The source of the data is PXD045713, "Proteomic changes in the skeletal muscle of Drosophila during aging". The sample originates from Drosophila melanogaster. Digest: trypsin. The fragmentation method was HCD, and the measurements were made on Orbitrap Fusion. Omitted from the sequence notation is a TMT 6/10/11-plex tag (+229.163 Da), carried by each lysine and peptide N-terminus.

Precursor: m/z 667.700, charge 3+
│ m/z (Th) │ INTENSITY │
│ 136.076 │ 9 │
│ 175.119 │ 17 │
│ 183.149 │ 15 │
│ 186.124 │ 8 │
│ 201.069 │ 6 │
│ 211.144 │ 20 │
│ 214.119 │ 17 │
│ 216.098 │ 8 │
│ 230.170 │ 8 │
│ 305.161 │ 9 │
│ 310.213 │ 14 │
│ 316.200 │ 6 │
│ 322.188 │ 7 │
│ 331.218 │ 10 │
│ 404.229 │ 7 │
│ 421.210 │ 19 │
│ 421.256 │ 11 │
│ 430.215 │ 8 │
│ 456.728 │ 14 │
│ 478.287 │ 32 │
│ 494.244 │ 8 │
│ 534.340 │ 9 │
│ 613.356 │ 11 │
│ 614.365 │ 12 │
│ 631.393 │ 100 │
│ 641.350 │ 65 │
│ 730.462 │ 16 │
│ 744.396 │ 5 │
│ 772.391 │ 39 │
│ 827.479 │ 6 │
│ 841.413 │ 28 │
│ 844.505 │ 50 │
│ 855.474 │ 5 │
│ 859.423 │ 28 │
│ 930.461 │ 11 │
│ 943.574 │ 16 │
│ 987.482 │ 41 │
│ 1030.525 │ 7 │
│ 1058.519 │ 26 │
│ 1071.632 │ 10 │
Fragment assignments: 175.12: y(1) +R, 322.19: y(2) +F, 421.26: y(3) +V, 534.34: y(4) +I, 631.39: y(5) +P, 316.20: y(5) 2+, 730.46: y(6) +V, 844.51: y(7) +N, 943.57: y(8) +V, 1071.63: y(10) +GA, 331.22: b(1) +T, 478.29: b(2) +F, 641.35: b(3) +Y, 772.39: b(4) +M, 859.42: b(5) +S, 930.46: b(6) +A, 987.48: b(7) +G, 1058.52: b(8) +A, 305.16: y(2)-NH3, 404.23: y(3)-NH3, 614.37: y(5)-NH3, 827.48: y(7)-NH3, 841.41: b(5)-H2O, 613.36: a(3), 744.40: a(4), 1030.53: a(8), 183.15: internal-PI-CO, 186.12: internal-VN-CO, 211.14: internal-PI, 214.12: internal-VN, 216.10: internal-SAG, 310.21: internal-VPI, 136.08: Imm-Y, 230.17: cleaved tag
Sequences that fit:
- TFYMSAGAVNVPIVFR, probability 99%
Chemical formula: C91[13C]4H146N21[15N]O23S
Theoretical neutral mass: 2000.0756 Da
Intensity explained: 92%
Backbone bonds with an ion: 15 of 15
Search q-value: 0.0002
Protein: Pyruvate dehydrogenase E1 component subunit beta, mitochondrial (Pdhb, Q7K5K3)
Protein's organism: Drosophila melanogaster
Measured neutral mass: 2000.078 Da